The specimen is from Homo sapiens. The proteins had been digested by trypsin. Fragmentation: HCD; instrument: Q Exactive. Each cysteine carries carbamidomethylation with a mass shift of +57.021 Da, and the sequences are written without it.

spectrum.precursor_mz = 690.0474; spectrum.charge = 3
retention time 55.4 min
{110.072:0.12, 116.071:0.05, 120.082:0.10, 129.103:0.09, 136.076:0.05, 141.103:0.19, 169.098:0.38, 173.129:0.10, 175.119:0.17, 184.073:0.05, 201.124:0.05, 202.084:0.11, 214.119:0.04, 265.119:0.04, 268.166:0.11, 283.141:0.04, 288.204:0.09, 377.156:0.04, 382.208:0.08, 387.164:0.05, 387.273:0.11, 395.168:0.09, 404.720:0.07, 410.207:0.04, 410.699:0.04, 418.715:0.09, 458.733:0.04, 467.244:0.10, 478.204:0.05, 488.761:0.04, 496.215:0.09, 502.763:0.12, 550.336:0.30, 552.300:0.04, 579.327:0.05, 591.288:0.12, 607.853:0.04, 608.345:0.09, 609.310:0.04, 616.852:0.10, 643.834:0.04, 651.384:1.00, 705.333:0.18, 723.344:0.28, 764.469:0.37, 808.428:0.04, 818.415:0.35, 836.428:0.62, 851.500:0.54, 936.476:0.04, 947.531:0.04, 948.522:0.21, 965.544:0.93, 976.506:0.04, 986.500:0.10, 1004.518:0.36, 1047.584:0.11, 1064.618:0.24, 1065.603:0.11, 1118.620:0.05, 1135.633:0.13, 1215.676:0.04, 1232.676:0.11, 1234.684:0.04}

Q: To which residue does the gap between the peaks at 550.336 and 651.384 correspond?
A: The spacing of 101.048 matches threonine (T), whose residue mass is 101.048.

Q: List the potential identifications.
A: EQHTLNLPAVNSITYVLR - 99%

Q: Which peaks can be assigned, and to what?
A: {"y1": 175.119, "y2": 288.204, "y3": 387.273, "y4": 550.336, "y5": 651.384, "y6": 764.469, "y7": 851.500, "y8": 965.544, "y9": 1064.618, "y11++": 616.852, "b3": 395.168, "b4": 496.215, "b6": 723.344, "b7": 836.428, "b7++": 418.715, "b8++": 467.244, "b9": 1004.518, "b9++": 502.763, "b10++": 552.300, "y8-H2O": 947.531, "y8-NH3": 948.522, "y9-NH3": 1047.584, "y10-NH3": 1118.620, "y11-NH3": 1215.676, "y11-H2O++": 607.853, "y11-NH3++": 608.345, "b3-H2O": 377.156, "b4-H2O": 478.204, "b5-H2O": 591.288, "b6-H2O": 705.333, "b7-H2O": 818.415, "b7-NH3++": 410.207, "b8-NH3++": 458.733, "b9-H2O": 986.500, "b12-H2O++": 643.834, "a7": 808.428, "int(PA-CO)": 141.103, "int(PA)": 169.098, "int(SI-CO)": 173.129, "int(NS-H2O)": 184.073, "int(SI)": 201.124, "int(NS)": 202.084, "int(VN)": 214.119, "int(TY)": 265.119, "int(PAV)": 268.166, "int(PAVN)": 382.208, "immonium H": 110.072, "immonium Y": 136.076}

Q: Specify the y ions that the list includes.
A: y1, y2, y3, y4, y5, y6, y7, y8, y9 and y11.